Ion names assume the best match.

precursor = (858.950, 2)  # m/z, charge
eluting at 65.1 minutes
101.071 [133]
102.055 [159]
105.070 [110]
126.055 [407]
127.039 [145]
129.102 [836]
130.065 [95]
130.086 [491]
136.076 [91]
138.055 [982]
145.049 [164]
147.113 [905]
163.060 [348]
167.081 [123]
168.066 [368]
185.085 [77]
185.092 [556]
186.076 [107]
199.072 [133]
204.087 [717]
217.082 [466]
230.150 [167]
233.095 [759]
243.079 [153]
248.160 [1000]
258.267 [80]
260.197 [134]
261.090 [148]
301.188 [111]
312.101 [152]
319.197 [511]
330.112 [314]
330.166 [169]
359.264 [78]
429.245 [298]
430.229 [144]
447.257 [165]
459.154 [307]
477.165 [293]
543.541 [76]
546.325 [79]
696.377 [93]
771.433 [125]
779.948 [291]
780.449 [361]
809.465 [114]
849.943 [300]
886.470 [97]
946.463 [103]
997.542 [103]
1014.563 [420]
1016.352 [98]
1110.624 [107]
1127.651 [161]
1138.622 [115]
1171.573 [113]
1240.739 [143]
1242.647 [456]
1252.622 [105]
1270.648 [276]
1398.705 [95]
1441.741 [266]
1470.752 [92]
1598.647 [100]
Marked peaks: imm(Q) 101.071, a(1) 102.055, y(1)-H2O 129.102, y(1)-NH3 130.086, y(1) 147.113, internal-SE-H2O 199.072, internal-SE 217.082, y(2)-H2O 230.150, a(2) 233.095, b(2)-H2O 243.079, y(2) 248.160, b(2) 261.090, y(3)-H2O 301.188, y(3) 319.197, b(3)-H2O 330.112, internal-SEI 330.166, y(4)-H2O 429.245, y(4)-NH3 430.229, y(4) 447.257, b(4)-H2O 459.154, b(4) 477.165, y(5) 546.325, y(8) 771.433, precursor-H2O++ 849.943, b(8) 946.463, y(10)-NH3 997.542, y(10) 1014.563, y(11)-NH3 1110.624, y(11) 1127.651, b(11) 1171.573, y(12) 1240.739, a(12) 1242.647, b(12) 1270.648, b(13) 1398.705
Proposed peptide: EMSEILSRGPAVQATK, probability 99%
Modifications: none; Chemical formula: C72H125N21O25S; Intensity explained: 61%; Backbone bonds with an ion: 10 of 15; Source protein: Unconventional myosin-VI (Myo6, V9GX76); Taxon: Mus musculus; Measured neutral mass: 1715.885 Da; Residues the ladder does not order: E1-M2, S3-E4, S7-R8, G9-A11

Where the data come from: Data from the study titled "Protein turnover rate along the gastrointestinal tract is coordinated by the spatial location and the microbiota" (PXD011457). organism=Mus musculus. Sample details: fraction: SAX fraction pH 11. Protease used: trypsin. Fragmentation method: HCD.